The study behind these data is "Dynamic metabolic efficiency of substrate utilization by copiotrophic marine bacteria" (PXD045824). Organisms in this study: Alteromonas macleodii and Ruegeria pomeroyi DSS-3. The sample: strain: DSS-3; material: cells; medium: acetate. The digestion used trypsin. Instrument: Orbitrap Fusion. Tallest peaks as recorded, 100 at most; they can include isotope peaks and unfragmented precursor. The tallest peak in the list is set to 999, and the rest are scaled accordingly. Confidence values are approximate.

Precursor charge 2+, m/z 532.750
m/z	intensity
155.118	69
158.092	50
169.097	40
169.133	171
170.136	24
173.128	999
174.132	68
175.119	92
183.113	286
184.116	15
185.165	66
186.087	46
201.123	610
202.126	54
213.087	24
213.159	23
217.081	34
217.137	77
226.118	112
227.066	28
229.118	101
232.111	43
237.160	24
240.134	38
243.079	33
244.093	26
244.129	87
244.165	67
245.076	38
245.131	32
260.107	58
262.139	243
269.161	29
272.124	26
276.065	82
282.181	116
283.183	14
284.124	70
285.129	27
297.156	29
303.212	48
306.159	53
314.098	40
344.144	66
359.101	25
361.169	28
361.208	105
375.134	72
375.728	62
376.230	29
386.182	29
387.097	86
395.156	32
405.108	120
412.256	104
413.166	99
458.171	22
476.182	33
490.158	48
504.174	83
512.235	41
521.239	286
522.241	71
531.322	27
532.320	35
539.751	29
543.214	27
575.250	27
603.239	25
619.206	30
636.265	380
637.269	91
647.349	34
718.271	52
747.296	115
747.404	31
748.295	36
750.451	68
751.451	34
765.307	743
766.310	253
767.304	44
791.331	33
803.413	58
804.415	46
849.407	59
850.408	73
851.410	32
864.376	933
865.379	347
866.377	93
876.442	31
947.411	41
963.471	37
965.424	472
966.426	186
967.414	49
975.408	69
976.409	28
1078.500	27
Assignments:
173.128,a2
174.132,a2 isotope
183.113,b2-H2O
184.116,b2-H2O isotope
201.123,b2
202.126,b2 isotope
217.081,int ED-CO
227.066,int ED-H2O
229.118,int VE
232.111,int C(cam)V-CO
244.129,y2-H2O
245.076,int ED
260.107,int C(cam)V
262.139,y2
276.065,int DC(cam)
282.181,b3-H2O
283.183,b3-H2O isotope
344.144,int VED
361.208,y3
375.134,int DC(cam)V
387.097,int EDC(cam)-H2O
405.108,int EDC(cam)
490.158,int DC(cam)VD
504.174,int VEDC(cam)
521.239,y4
522.241,y4 isotope
636.265,y5
637.269,y5 isotope
747.296,y6-H2O
748.295,y6-H2O isotope
765.307,y6
766.310,y6 isotope
864.376,y7
865.379,y7 isotope
866.377,y7 2nd isotope
947.411,y8-H2O
965.424,y8
966.426,y8 isotope
Plausible peptides:
1) VTVEDC(cam)VDK	0.99
PTMs: carbamidomethylation on C6
Chemical formula: C43H73N11O18S
Calculated monoisotopic mass: 1063.4856 Da
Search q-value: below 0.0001
From protein: DNA-directed RNA polymerase subunit omega (rpoZ, Q5LNK0)
Location: 4-12
Order not fixed by the main ion series: D8-K9
Probable second peptide in the scan: LMNASNSETDVEKR [z=3] - y1 175.119, b2 245.131, y2 303.212, y4 531.322, y6 747.404, y7 876.442, y8 963.471